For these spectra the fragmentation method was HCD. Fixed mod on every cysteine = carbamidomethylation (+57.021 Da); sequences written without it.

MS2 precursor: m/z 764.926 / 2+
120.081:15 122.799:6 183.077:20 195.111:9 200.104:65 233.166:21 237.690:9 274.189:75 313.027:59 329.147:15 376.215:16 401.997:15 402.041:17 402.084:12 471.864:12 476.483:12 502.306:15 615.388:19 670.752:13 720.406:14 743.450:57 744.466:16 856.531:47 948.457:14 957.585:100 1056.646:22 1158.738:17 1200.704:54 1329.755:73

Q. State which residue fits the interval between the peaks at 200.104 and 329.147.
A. A gap of 129.043 fits glutamate (E), residue mass 129.043.

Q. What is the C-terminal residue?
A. Arginine, written R.

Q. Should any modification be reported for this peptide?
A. No, none.

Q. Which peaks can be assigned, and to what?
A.
274.189: y2
502.306: y4
615.388: y5
743.450: y6
856.531: y7
957.585: y8
1056.646: y9
1200.704: y11
1329.755: y12
200.104: b2
329.147: b3
720.406: y13-H2O++
183.077: b2-NH3

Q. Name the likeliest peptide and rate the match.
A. AQEGSVTLQILDVR (0.99)

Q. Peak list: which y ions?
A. y2, y4, y5, y6, y7, y8, y9, y11 and y12.

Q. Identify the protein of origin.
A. Erythroid membrane-associated protein (ERMAP, Q96PL5), residues 104 to 117.

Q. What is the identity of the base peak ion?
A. For m/z 957.585, the assignment is y8: the last 8 residues (TLQILDVR), charge 1+.

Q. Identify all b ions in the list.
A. b2 and b3.